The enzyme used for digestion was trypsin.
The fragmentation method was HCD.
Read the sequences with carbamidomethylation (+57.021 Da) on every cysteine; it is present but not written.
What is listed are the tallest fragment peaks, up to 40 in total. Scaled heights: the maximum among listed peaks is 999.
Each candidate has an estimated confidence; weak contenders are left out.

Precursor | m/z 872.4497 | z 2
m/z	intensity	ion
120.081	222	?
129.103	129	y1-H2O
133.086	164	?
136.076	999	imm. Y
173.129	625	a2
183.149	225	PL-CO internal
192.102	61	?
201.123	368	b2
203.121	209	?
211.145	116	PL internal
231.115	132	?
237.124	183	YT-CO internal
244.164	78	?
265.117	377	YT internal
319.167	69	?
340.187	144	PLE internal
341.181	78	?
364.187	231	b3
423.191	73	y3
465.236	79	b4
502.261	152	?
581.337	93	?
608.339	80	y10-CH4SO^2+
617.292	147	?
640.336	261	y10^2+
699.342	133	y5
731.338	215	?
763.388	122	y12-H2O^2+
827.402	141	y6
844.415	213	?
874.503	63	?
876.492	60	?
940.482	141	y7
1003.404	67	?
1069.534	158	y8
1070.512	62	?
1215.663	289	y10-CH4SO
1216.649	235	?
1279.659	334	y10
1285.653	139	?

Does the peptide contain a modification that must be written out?
Yes, as follows: oxidation on M13.

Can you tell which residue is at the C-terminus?
Lysine, i.e. K.

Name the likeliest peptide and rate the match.
SIYTPLELQYIEM(ox)K [99%]

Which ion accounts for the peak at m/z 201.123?
m/z 201.123 = b2; the first 2 residues (SI), charge 1+.

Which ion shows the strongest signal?
At m/z 136.076: imm. Y, corresponding to the immonium ion of tyrosine.

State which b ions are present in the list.
b2, b3 and b4.